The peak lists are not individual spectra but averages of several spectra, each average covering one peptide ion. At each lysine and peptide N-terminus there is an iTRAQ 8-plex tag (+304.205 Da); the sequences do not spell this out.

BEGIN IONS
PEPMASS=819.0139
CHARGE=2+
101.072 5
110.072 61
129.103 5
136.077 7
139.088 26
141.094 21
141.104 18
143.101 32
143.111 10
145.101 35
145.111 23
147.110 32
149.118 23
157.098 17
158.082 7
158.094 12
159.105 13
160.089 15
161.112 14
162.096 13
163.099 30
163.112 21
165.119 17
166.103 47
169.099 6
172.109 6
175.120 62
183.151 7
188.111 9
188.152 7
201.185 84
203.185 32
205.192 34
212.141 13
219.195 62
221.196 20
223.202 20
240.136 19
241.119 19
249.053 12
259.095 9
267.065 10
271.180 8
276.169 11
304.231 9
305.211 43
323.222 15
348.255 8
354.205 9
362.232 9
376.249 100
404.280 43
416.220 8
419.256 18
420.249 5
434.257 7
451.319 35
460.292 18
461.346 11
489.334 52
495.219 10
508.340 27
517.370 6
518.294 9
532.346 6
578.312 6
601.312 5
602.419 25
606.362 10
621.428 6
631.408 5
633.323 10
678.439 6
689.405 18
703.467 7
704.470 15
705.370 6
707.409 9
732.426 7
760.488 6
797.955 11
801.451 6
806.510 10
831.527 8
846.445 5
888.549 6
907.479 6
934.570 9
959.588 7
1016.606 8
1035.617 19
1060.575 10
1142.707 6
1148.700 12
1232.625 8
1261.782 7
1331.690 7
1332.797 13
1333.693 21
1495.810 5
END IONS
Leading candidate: AIITGAGAGIGK
ID confidence: almost certain, 99%
Modifications: only the fixed ones | Molecular formula: C59[13C]14H129N19[15N]2O20 | Theoretical neutral mass: 1636.0133 Da | Taxon: Escherichia coli
Fragment matches:
| m/z | ion |
|---|---|
| 451.319 | y1 |
| 508.340 | y2 |
| 621.428 | y3 |
| 678.439 | y4 |
| 806.510 | y6 |
| 934.570 | y8 |
| 1035.617 | y9 |
| 1148.700 | y10 |
| 1261.782 | y11 |
| 376.249 | b1 |
| 489.334 | b2 |
| 602.419 | b3 |
| 703.467 | b4 |
| 760.488 | b5 |
| 831.527 | b6 |
| 888.549 | b7 |
| 959.588 | b8 |
| 1016.606 | b9 |
| 348.255 | a1 |
| 461.346 | a2 |
| 305.211 | tag ion |

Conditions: Taxon: Escherichia coli. Fragmentation was done with HCD.